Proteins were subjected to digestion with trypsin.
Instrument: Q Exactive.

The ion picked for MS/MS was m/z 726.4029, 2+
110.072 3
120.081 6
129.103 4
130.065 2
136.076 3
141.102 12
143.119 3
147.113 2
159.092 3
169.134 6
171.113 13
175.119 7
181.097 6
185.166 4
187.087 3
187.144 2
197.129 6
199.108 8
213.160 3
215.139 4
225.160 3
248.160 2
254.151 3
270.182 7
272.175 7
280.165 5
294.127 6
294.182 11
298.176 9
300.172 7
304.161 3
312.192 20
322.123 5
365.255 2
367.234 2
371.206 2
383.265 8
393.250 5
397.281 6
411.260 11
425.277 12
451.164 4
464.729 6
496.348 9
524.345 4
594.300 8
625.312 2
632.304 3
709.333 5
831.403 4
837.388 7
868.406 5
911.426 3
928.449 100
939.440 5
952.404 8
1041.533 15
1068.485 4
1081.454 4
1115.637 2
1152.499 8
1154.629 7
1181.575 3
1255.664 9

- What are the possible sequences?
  {"VPTLLPAQAQEER": "90%"}

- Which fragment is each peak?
  169.134 is a2, 171.113 is int. PT-CO, 175.119 is y1, 181.097 is int. PT-H2O, 187.144 is int. TL-CO, 197.129 is b2, 199.108 is int. PT, 215.139 is int. TL, 270.182 is a3, 280.165 is b3-H2O, 294.182 is int. PTL-H2O, 298.176 is b3, 304.161 is y2, 312.192 is int. PTL, 383.265 is a4, 393.250 is b4-H2O, 411.260 is b4, 425.277 is int. PTLL, 464.729 is y8 2+, 496.348 is a5, 524.345 is b5, 632.304 is y5, 831.403 is y7, 911.426 is y8-NH3, 928.449 is y8, 1041.533 is y9, 1154.629 is y10, 1255.664 is y11